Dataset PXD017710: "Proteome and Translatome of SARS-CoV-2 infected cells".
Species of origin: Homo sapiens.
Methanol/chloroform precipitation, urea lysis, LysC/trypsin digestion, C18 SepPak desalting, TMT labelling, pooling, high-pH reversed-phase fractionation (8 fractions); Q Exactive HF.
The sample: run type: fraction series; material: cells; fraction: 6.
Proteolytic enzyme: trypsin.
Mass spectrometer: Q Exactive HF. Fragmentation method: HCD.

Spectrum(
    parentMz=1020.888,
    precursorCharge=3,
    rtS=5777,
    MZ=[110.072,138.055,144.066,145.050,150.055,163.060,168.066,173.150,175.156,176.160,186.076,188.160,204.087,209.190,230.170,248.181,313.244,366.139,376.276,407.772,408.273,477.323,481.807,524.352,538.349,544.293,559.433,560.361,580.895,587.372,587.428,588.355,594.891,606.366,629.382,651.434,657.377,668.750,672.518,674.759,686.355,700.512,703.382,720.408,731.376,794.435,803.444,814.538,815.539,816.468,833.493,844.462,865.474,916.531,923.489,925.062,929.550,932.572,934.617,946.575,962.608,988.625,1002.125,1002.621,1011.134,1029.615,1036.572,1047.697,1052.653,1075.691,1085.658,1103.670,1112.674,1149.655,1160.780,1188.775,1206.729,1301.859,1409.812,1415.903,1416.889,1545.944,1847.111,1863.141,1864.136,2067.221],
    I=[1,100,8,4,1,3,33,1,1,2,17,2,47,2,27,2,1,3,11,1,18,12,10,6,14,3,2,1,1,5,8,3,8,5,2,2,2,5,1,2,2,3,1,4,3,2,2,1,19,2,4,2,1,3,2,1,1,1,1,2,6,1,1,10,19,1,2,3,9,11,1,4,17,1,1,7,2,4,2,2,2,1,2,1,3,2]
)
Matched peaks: 376.28 y1; 477.32 y2; 606.37 y3; 720.41 y4; 833.49 y5; 946.58 y6; 1206.73 y8; 587.43 b1; 700.51 b2; 815.54 b3; 408.27 b3^2; 962.61 b4; 481.81 b4^2; 1075.69 b5; 538.35 b5^2; 1188.78 b6; 594.89 b6^2; 1301.86 b7; 651.43 b7^2; 1415.90 b8; 588.36 y3-H2O; 703.38 y4-NH3; 816.47 y5-NH3; 929.55 y6-NH3; 559.43 a1; 672.52 a2; 934.62 a4; 1047.70 a5; 1160.78 a6; 138.06 HexNAc fragment; 144.07 HexNAc fragment; 168.07 HexNAc-2H2O; 186.08 HexNAc-H2O; 204.09 HexNAc; 366.14 HexHexNAc; 1011.13 Y0^2; 1112.67 Y1^2; 230.17 tag ion
Sequence: (+229.16)-K(+229.16)LDFIILNETK(+229.16) plus an N-glycan near 1038 Da; its composition is open, taking the precursor as the M+1 isotope peak
Reliability: 90%